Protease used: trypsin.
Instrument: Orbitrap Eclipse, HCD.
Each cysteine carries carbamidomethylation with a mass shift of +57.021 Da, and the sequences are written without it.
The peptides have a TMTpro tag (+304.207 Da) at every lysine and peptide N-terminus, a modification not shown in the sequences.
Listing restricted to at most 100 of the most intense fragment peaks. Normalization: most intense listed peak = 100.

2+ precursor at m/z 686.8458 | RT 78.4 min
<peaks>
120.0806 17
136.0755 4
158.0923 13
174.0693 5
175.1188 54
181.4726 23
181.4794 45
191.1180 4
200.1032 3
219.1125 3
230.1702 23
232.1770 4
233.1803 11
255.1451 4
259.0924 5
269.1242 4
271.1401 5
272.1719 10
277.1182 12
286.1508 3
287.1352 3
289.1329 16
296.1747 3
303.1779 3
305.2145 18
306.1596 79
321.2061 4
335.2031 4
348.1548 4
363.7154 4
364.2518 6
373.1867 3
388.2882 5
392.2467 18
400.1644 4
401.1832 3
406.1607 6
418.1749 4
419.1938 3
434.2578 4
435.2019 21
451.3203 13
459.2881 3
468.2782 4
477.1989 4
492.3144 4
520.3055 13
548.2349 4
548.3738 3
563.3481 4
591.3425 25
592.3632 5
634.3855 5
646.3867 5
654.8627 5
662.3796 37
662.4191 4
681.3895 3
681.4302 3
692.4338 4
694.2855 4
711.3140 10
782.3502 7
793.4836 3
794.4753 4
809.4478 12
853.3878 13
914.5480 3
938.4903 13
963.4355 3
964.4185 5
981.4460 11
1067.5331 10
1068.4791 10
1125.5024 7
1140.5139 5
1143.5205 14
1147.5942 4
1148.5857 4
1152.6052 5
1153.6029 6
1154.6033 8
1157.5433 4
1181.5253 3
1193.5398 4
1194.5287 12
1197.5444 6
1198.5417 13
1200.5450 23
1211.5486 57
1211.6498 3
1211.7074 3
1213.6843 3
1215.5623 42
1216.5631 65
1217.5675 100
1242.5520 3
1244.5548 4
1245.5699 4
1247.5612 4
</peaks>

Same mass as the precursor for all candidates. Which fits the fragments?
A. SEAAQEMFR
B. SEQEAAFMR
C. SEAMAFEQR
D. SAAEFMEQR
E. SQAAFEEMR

E; SQAAFEEMR.

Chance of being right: 0.99
Ions assigned:
mz,ion
120.0806,F immonium
158.0923,y1-NH3
175.1188,y1
271.1401,internal QAA
289.1329,y2-NH3
305.2145,whole tag
306.1596,y2
348.1548,internal AFE
364.2518,a1
392.2467,b1
406.1607,internal FEE
418.1749,y3-NH3
419.1938,internal AAFE
435.2019,y3
477.1989,internal AFEE
492.3144,a2
520.3055,b2
563.3481,a3
591.3425,b3
634.3855,a4
662.3796,b4
694.2855,y5-NH3
711.3140,y5
782.3502,y6
809.4478,b5
853.3878,y7
938.4903,b6
963.4355,y8-H2O
964.4185,y8-NH3
981.4460,y8
1067.5331,b7